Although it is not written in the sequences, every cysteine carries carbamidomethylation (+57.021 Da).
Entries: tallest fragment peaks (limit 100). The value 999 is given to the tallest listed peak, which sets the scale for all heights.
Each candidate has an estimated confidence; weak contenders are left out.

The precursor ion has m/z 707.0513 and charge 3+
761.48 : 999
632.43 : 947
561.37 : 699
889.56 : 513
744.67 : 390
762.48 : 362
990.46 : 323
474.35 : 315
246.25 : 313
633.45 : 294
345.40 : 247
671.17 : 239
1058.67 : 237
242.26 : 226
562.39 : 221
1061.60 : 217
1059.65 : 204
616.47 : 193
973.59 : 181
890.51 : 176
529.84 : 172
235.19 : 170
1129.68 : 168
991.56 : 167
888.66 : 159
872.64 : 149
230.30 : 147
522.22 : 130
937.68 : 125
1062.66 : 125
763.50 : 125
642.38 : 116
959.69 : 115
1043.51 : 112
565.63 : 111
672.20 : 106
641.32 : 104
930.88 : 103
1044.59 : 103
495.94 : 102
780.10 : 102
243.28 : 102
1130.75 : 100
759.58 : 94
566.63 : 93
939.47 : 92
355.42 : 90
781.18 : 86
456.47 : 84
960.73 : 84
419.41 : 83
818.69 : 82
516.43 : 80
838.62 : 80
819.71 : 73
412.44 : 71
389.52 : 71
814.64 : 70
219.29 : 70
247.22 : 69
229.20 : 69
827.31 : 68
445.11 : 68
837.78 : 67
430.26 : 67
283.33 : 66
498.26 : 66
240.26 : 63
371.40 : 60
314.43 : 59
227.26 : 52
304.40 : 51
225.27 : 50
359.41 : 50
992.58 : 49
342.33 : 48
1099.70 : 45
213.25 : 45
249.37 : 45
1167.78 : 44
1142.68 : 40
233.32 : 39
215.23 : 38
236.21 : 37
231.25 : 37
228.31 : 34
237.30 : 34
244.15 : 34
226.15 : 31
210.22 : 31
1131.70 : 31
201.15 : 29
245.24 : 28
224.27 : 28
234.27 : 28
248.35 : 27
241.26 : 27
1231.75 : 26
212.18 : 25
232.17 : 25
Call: LKFKELEAVATQEASEVAR
Posterior probability: 0.99
Lower-ranked matches: none close
Modifications: none; Calculated mass: 2118.1321 Da; Share of listed intensity explained: 65%; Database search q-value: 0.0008
Fragment annotation: 246.25 is y2 | 345.40 is y3 | 474.35 is y4 | 561.37 is y5 | 632.43 is y6 | 761.48 is y7 | 889.56 is y8 | 990.46 is y9 | 495.94 is y9^2 | 1061.60 is y10 | 1231.75 is y12 | 939.47 is y17^2 | 242.26 is b2 | 759.58 is b6 | 888.66 is b7 | 959.69 is b8 | 1058.67 is b9 | 529.84 is b9^2 | 1129.68 is b10 | 565.63 is b10^2 | 744.67 is b13^2 | 780.10 is b14^2 | 937.68 is b17^2 | 229.20 is y2-NH3 | 1142.68 is y11-H2O | 224.27 is b2-H2O | 225.27 is b2-NH3 | 671.17 is b12-H2O^2 | 562.39 is y5 13C | 633.45 is y6 13C | 762.48 is y7 13C | 890.51 is y8 13C | 960.73 is b8 13C | 991.56 is y9 13C | 1062.66 is y10 13C | 1130.75 is b10 13C

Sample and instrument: The sample comes from Gallus gallus. Peptides were produced with trypsin as the protease. Measured on LTQ Orbitrap Velos. Fragments were measured at unit resolution, so match them within 0.5 m/z.